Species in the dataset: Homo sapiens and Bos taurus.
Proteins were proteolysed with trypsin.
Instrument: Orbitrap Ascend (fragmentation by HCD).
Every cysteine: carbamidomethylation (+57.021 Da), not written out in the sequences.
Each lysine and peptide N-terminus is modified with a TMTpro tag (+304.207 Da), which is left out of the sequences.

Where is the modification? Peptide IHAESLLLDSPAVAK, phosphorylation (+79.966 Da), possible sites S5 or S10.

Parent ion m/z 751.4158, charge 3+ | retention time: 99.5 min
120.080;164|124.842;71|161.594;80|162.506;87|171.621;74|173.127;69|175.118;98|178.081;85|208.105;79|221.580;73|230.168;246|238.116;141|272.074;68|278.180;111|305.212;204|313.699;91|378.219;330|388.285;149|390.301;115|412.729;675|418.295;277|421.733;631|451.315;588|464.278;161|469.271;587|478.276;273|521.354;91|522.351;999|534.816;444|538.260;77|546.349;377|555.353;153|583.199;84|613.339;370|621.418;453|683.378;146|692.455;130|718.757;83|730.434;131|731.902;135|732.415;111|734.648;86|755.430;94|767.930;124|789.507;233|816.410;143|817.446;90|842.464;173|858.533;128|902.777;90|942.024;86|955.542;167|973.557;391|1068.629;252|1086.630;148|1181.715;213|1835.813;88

The answer is S10, corresponding to IHAESLLLDS[Phospho]PAVAK. With the modification on S10 there is a fit to b5 2+ at 421.733, b6 2+ at 478.276 and b7 2+ at 534.816; with it on S5 there is not.

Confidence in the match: very strong, 99%
Explained peaks:
  451.32 y1
  522.35 y2
  621.42 y3
  692.46 y4
  789.51 y5
  418.30 b1
  555.35 b2
  278.18 b2 2+
  313.70 b3 2+
  755.43 b4
  378.22 b4 2+
  842.46 b5
  421.73 b5 2+
  955.54 b6
  478.28 b6 2+
  1068.63 b7
  534.82 b7 2+
  1181.72 b8
  816.41 b12 2+
  858.53 y6-H3PO4
  973.56 y7-H3PO4
  1086.63 y8-H3PO4
  412.73 b5-H2O 2+
  469.27 b6-H2O 2+
  683.38 b10-H3PO4 2+
  731.90 b11-H3PO4 2+
  390.30 a1
  718.76 prec-H3PO4 3+
  305.21 tag ion